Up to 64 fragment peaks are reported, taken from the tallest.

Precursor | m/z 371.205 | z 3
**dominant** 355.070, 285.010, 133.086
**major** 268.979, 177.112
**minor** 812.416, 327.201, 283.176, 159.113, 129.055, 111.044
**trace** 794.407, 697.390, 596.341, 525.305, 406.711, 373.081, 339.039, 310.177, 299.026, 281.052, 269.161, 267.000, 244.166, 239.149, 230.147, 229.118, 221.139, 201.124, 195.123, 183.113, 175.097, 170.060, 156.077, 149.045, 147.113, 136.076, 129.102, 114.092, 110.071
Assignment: SVIDTASKYK
Assignment confidence: 90%
Elemental formula: C49H82N12O17; Monoisotopic mass: 1110.5921 Da; Matched intensity: 8%; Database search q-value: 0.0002; Protein: Rho guanine nucleotide exchange factor 17 (ARHGEF17, Q96PE2); Organism: Homo sapiens; Precursor neutral mass: 1110.593 Da; Order not fixed by the main ion series: S1-I3, S7-K8
Interpreted peaks:
* 129.102 = y1-H2O
* 136.076 = Imm-Y
* 147.113 = y1
* 159.113 = a2
* 310.177 = y2
* 406.711 = y7^2+
* 525.305 = y4
* 596.341 = y5
* 697.390 = y6
* 794.407 = y7-H2O
* 812.416 = y7

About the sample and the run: Source species: Homo sapiens. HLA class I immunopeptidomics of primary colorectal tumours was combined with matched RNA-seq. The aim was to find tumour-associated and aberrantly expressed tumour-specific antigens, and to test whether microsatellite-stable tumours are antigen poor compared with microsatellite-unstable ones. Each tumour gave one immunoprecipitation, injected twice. Sample conditions: material: primary tumor tissue (colon); clinical group: gastrointestinal stromal tumor; extract: HLA class I peptides (W6/32 immunoprecipitation). These are peptides measured without any protease digest. Recorded on Orbitrap Ascend.